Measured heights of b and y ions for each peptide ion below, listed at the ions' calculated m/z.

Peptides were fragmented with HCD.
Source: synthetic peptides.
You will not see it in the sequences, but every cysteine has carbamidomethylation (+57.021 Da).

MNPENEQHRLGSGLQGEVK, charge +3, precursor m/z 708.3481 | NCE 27
147.113 4 y1+
246.091 22 b2+
246.181 8 y2+
568.749 2 b9++
572.328 3 y11++
640.857 4 y12++
697.318 5 b12++
704.886 4 y13++
769.408 4 y14++
826.429 16 y15++
890.950 7 y16++
939.477 100 y17++
987.547 2 y10+
988.966 2 b18++
996.498 8 y18++

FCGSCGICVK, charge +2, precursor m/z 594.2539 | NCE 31
147.113 53 y1+
246.181 17 y2+
308.106 63 b2+
365.128 10 b3+
406.212 69 y3+
452.160 2 b4+
519.296 9 y4+
576.317 32 y5+
736.348 23 y6+
823.380 21 y7+
880.402 100 y8+
1040.432 4 y9+

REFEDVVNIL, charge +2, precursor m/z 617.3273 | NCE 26
132.102 3 y1+
245.186 12 y2+
286.151 1 b2+
339.148 1 b5++
359.229 3 y3+
388.682 7 b6++
433.219 1 b3+
438.217 18 b7++
458.297 1 y4+
495.238 11 b8++
551.780 12 b9++
562.262 2 b4+
677.289 14 b5+
776.357 53 b6+
875.426 42 b7+
989.469 100 b8+
1102.553 7 b9+

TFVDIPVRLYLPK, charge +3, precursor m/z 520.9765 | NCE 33
147.113 6 y1+
244.166 58 y2+
249.123 36 b2+
348.192 1 b3+
357.250 4 y3+
463.219 2 b4+
493.313 30 y8++
549.855 48 y9++
607.369 38 y10++
656.903 100 y11++
730.437 13 y12++
985.619 15 y8+
1098.703 1 y9+
1213.730 1 y10+

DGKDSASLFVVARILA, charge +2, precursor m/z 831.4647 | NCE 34
173.056 2 b2+
203.139 7 y2+
301.151 28 b3+
416.178 72 b4+
472.324 17 y4+
503.210 29 b5+
510.753 1 b10++
543.361 44 y5+
574.247 34 b6+
642.430 63 y6+
661.279 15 b7+
673.857 28 b13++
730.399 26 b14++
741.498 58 y7+
745.440 16 y14++
773.951 15 y15++
774.363 10 b8+
786.941 16 b15++
888.567 100 y8+
921.431 9 b9+
1001.651 42 y9+
1020.500 9 b10+
1088.683 86 y10+
1119.568 5 b11+
1159.720 38 y11+
1246.752 46 y12+
1361.779 42 y13+

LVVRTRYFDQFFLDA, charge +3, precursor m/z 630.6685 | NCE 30
205.082 83 y2+
213.160 2 b2+
312.228 1 b3+
318.166 7 y3+
363.243 1 b6++
444.774 1 b7++
465.234 1 y4+
468.329 1 b4+
518.309 1 b8++
575.822 43 b9++
639.851 41 b10++
713.385 73 b11++
725.478 1 b6+
786.920 100 b12++
839.423 1 y13++
843.462 49 b13++
900.975 37 b14++
1150.637 1 b9+

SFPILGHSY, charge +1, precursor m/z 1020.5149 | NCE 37
182.081 7 y1+
235.108 73 b2+
269.113 12 y2+
332.160 100 b3+
406.172 79 y3+
445.245 17 b4+
463.194 31 y4+
576.278 26 y5+
689.362 4 y6+
786.414 21 y7+

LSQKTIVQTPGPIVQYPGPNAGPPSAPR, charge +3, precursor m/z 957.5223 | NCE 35
172.108 1 y3++
175.119 6 y1+
201.123 4 b2+
272.172 8 y2+
312.677 2 y6++
329.182 4 b3+
343.209 5 y3+
430.241 3 y4+
457.277 5 b4+
482.254 5 y10++
510.765 1 y11++
527.294 6 y5+
558.325 8 b5+
559.291 12 y12++
624.346 24 y6+
640.823 2 y13++
671.409 8 b6+
681.368 28 y7+
752.405 13 y8+
770.477 7 b7+
866.448 7 y9+
898.536 4 b8+
963.501 12 y10+
999.583 6 b9+
1020.522 17 y11+
1117.575 100 y12+
1153.658 3 b11+
1280.638 15 y13+
1363.794 1 b13+
1408.697 6 y14+
1507.765 4 y15+

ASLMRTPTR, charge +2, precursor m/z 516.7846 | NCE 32
159.076 18 b2+
175.119 100 y1+
272.160 11 b3+
373.219 20 y3+
381.208 5 y6++
403.201 4 b4+
429.729 6 b8++
437.750 9 y7++
474.267 31 y4+
481.266 7 y8++
559.302 14 b5+
660.350 11 b6+
761.409 3 y6+
858.450 40 b8+

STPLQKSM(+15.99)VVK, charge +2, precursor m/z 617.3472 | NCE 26
147.113 5 y1+
189.087 5 b2+
246.181 3 y2+
286.140 1 b3+
399.224 1 b4+
474.781 1 y8++
492.285 1 y4+
494.760 2 b9++
523.307 100 y9++
527.282 1 b5+
573.831 3 y10++
579.317 4 y5+
707.412 5 y6+
835.471 7 y7+
948.555 3 y8+
988.513 2 b9+
1045.607 11 y9+
1087.582 2 b10+

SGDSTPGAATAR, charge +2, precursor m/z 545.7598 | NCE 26
145.061 2 b2+
175.119 1 y1+
246.156 1 y2+
260.088 14 b3+
322.180 10 y7++
347.120 4 b4+
347.204 2 y3+
372.704 3 y8++
418.241 3 y4+
448.167 13 b5+
473.733 1 y10++
489.278 1 y5+
502.244 1 y11++
545.220 1 b6+
546.299 4 y6+
602.242 1 b7+
643.352 100 y7+
673.279 1 b8+
744.316 1 b9+
744.400 8 y8+
831.432 6 y9+
845.364 1 b10+
946.459 2 y10+
1003.480 1 y11+

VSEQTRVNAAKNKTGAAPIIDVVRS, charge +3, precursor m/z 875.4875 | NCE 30
460.288 25 y4+
649.844 22 b12++
688.399 6 y6+
713.892 60 b13++
720.912 8 y14++
764.416 19 b14++
792.926 13 b15++
801.483 6 y7+
828.445 28 b16++
863.963 76 b17++
898.536 100 y8+
969.573 37 y9+
985.506 9 b9+
1040.603 17 y20++
1040.610 17 y10+
1056.543 28 b10+
1097.631 62 y11+
1184.638 30 b11+
1198.679 65 y12+
1298.681 11 b12+
1326.774 10 y13+

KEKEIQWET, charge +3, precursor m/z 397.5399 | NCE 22
120.066 100 y1+
249.108 1 y2+
258.145 3 b2+
314.687 3 b5++
378.716 10 b6++
435.187 1 y3+
471.756 46 b7++
515.282 4 b4+
536.277 62 b8++
628.366 9 b5+
756.425 21 b6+
942.504 12 b7+

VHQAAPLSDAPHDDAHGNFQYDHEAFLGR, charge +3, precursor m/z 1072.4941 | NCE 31
175.119 4 y1+
232.140 7 y2+
237.135 100 b2+
345.224 6 y3+
365.193 55 b3+
436.230 29 b4+
492.293 6 y4+
507.267 54 b5+
563.330 14 y5+
604.320 1 b6+
692.373 6 y6+
717.404 2 b7+
777.360 4 y13++
829.432 49 y7+
831.885 1 b16++
845.890 8 y14++
881.408 6 y15++
917.417 1 b18++
919.463 4 b9+
938.922 3 y16++
944.458 8 y8+
990.500 3 b10+
996.435 3 y17++
1054.980 2 b20++
1064.965 6 y18++
1107.522 8 y9+
1113.491 23 y19++
1149.010 28 y20++
1206.523 4 y21++
1235.580 5 y10+
1250.039 7 y22++
1306.581 3 y23++
1355.107 63 y24++
1382.649 9 y11+
1390.626 14 y25++
1426.145 23 y26++
1454.666 2 b14+
1490.174 8 y27++
1496.692 5 y12+
1553.713 13 y13+
1690.772 4 y14+
1761.809 5 y15+
1876.836 4 y16+